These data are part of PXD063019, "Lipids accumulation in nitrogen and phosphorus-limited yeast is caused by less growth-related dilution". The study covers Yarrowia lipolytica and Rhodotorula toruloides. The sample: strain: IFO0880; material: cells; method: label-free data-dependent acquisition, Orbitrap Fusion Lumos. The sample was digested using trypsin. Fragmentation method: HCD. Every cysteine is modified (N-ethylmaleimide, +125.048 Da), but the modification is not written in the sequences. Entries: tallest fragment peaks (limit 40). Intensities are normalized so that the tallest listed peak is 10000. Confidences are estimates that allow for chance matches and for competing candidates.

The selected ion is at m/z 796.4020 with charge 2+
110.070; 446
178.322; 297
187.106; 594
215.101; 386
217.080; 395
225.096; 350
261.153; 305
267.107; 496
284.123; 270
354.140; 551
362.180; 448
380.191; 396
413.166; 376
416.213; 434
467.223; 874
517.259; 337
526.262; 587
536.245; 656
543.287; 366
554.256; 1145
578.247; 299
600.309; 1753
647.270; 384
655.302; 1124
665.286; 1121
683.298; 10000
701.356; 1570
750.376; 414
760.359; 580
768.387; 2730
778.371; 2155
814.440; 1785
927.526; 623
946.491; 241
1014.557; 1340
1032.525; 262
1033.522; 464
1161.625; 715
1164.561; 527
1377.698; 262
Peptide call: DVSEFSIITGPNAGGK
Assignment confidence: secure, 99%
Elemental formula: C69H110N18O25; Bond coverage: 9 of 15; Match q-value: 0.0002; Observed mass: 1590.789 Da
Assigned peaks: y9 at 814.440 | y7 at 600.309 | y8 at 701.356 | y11 at 1014.557 | y12 at 1161.625 | y10 at 927.526 | a2 at 187.106 | y6-NH3 at 526.262 | b7-H2O at 760.359 | internal-SE at 217.080 | b2 at 215.101 | b6-H2O at 647.270 | b4-H2O at 413.166 | y6 at 543.287 | y3 at 261.153 | b5 at 578.247 | b3-H2O at 284.123 | y14 at 1377.698